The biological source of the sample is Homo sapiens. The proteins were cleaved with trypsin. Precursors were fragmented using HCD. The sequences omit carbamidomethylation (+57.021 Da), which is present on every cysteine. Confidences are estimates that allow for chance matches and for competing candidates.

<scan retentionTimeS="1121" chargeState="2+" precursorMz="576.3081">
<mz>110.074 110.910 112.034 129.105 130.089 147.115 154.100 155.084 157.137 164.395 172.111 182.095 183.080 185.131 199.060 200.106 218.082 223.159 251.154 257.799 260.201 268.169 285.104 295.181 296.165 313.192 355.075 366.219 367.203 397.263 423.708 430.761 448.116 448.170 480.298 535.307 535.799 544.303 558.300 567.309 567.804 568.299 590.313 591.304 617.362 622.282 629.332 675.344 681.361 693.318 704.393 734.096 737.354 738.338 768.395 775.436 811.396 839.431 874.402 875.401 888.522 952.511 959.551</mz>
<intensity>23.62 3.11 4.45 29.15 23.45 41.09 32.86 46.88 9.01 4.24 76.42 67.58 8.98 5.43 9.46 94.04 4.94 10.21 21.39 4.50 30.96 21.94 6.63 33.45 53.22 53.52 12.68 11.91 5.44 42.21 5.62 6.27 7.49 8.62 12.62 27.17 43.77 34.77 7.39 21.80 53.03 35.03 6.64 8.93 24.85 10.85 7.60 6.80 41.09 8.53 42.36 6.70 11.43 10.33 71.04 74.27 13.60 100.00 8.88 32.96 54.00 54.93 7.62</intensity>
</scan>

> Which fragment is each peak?
147.12 is y1 +K; 260.20 is y2 +L; 397.26 is y3 +H; 544.30 is y4 +M[Oxidation]; 681.36 is y5 +H; 768.40 is y6 +S; 839.43 is y7 +A; 952.51 is y8 +I; 200.11 is b2 +QA; 313.19 is b3 +I; 129.11 is y1-H2O; 130.09 is y1-NH3; 480.30 is y4-CH4SO; 617.36 is y5-CH4SO; 704.39 is y6-CH4SO; 775.44 is y7-CH4SO; 888.52 is y8-CH4SO; 959.55 is y9-CH4SO; 182.10 is b2-H2O; 183.08 is b2-NH3; 295.18 is b3-H2O; 296.17 is b3-NH3; 366.22 is b4-H2O; 367.20 is b4-NH3; 590.31 is b6-H2O; 591.30 is b6-NH3; 737.35 is b7-H2O; 738.34 is b7-NH3; 875.40 is b8-NH3; 172.11 is a2; 567.31 is prec-H2O++; 567.80 is prec-NH3++; 157.14 is internal AI-CO; 185.13 is internal AI; 223.16 is internal HL-CO; 251.15 is internal HL; 285.10 is internal HM[Oxidation]; 110.07 is H immonium

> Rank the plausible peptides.
QAIASHM[Oxidation]HLK (prob. 99%)